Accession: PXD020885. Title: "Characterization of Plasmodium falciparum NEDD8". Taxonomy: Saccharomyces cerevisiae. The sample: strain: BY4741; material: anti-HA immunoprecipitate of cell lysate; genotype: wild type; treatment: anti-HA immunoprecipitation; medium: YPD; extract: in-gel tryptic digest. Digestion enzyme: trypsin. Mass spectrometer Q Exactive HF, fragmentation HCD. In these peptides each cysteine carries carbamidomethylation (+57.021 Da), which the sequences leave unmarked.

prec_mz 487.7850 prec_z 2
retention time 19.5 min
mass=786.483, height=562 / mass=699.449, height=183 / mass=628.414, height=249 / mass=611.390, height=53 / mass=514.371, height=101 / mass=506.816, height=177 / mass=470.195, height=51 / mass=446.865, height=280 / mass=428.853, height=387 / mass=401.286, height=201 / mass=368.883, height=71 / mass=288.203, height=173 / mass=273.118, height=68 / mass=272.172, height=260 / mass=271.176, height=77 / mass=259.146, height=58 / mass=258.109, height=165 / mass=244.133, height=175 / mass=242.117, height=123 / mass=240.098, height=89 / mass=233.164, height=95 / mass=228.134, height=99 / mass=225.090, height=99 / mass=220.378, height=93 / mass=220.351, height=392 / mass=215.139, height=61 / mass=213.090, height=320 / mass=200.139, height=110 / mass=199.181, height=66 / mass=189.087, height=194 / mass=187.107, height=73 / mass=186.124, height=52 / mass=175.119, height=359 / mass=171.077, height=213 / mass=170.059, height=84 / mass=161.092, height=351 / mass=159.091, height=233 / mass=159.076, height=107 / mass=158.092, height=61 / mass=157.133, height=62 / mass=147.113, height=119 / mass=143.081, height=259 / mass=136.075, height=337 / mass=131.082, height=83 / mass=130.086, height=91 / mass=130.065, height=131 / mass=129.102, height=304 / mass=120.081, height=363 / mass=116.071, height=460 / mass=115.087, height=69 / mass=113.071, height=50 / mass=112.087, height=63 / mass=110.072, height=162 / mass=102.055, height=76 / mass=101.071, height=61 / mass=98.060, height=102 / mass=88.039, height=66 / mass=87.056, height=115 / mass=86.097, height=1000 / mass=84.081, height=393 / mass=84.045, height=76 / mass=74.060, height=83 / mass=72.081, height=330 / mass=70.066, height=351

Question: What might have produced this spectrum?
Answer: STSANILLR [99%]

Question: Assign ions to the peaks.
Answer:
  86.097 imm(L/I)
  786.483 y7
  175.119 y1
  161.092 a2
  628.414 y5
  171.077 b2-H2O
  401.286 y3
  189.087 b2
  699.449 y6
  288.203 y2
  258.109 b3-H2O
  87.056 imm(N)
  514.371 y4
  74.060 imm(T)
  271.176 y2-NH3
  273.118 internal-SAN
  112.087 imm(R-NH3)
  158.092 y1-NH3
  611.390 y5-NH3

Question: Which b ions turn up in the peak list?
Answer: b2.